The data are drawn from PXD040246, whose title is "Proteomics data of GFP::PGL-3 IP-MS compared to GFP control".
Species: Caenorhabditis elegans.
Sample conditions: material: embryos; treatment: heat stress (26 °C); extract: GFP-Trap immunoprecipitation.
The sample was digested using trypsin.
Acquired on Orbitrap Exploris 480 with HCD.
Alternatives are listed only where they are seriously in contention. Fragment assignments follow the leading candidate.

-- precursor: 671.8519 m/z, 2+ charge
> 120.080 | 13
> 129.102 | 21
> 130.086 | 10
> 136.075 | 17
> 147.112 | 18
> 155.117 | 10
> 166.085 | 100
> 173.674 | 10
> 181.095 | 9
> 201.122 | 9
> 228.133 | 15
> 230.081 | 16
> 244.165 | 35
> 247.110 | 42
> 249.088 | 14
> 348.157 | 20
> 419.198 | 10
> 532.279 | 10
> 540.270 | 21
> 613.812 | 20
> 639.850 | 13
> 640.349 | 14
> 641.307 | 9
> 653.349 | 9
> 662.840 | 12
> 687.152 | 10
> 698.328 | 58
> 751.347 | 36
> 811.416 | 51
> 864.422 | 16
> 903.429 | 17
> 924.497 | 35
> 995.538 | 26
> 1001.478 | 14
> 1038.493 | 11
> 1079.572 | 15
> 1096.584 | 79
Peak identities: y1 at 147.112 | y4 at 540.270 | y5 at 641.307 | y6 at 698.328 | y7 at 811.416 | y8 at 924.497 | y9 at 995.538 | y10 at 1096.584 | b2 at 247.110 | b3 at 348.157 | b4 at 419.198 | b5 at 532.279 | y1-H2O at 129.102 | y1-NH3 at 130.086 | y10-NH3 at 1079.572 | precursor-CH4SO++ at 639.850 | precursor-H2O++ at 662.840 | int M(ox)T at 249.088 | immonium Y at 136.075 | precursor-CH4SO++ M+1 at 640.349
Rank 1: VM(ox)TALLGTYTEK
Certainty: secure, 99%
Mods: oxidation on M2 | Chemical formula: C59H99N13O20S | Theoretical neutral mass: 1341.6850 Da | Matched intensity: 59% | Bond coverage: 8 of 11 | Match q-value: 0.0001 | Protein match: COP9/Signalosome and eIF3 complex-shared subunit 1 (cif-1, Q94261) | Neutral mass: 1341.689 Da | Residues whose order the peaks leave open: V1-M2, Y9-E11